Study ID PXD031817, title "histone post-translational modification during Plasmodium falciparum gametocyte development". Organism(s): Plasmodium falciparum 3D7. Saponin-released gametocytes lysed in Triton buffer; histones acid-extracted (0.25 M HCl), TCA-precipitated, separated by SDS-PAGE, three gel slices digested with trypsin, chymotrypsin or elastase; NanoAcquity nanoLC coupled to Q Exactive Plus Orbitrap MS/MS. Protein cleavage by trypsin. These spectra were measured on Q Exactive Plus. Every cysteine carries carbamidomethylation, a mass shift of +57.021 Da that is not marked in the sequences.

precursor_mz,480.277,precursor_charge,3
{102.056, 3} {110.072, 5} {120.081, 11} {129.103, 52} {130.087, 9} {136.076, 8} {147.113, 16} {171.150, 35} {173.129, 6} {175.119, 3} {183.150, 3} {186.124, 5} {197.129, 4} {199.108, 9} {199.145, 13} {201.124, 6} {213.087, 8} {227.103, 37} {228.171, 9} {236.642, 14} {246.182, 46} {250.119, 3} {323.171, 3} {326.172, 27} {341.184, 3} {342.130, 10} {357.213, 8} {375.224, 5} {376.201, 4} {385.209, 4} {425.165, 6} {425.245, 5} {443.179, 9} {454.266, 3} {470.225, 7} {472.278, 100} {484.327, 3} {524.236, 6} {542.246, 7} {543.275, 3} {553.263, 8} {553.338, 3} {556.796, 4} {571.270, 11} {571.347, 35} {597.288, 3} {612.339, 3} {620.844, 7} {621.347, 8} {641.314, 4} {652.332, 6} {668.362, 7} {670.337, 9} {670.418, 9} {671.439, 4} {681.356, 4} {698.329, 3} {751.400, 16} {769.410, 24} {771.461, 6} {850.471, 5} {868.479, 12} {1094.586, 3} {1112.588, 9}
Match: VVKPDETVVPEVK
ID confidence: 0.99
Also possible: none
Mods: none
Elemental formula: C65H111N15O21
Intensity explained: 84%
Backbone bonds with an ion: 9 of 12
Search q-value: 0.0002
Source protein: Nucleoplasmin-like domain-containing protein (PF3D7_0813300, C0H4U4)
Protein positions: 6-18
Fragment ions:
  102.06 imm(E)
  129.10 y1-H2O
  130.09 y1-NH3
  147.11 y1
  171.15 a2
  173.13 internal-TV-CO
  197.13 internal-VP
  199.11 internal-PE-CO
  199.15 b2
  201.12 internal-TV
  213.09 internal-PD
  227.10 internal-PE
  228.17 y2-H2O
  236.64 y4^2
  246.18 y2
  326.17 b6-NH3^2
  341.18 internal-KPD
  342.13 internal-PDE
  357.21 y3-H2O
  375.22 y3
  376.20 b7-H2O^2
  385.21 b7^2
  443.18 internal-PDET
  454.27 y4-H2O
  470.23 internal-KPDE
  472.28 y4
  542.25 internal-PDETV
  553.34 y5-H2O
  556.80 y10^2
  571.35 y5
  620.84 y11^2
  621.35 y11^2 13C
  641.31 internal-PDETVV
  668.36 b6
  670.42 y6
  751.40 b7-H2O
  769.41 b7
  771.46 y7
  850.47 b8-H2O
  868.48 b8
  1112.59 y10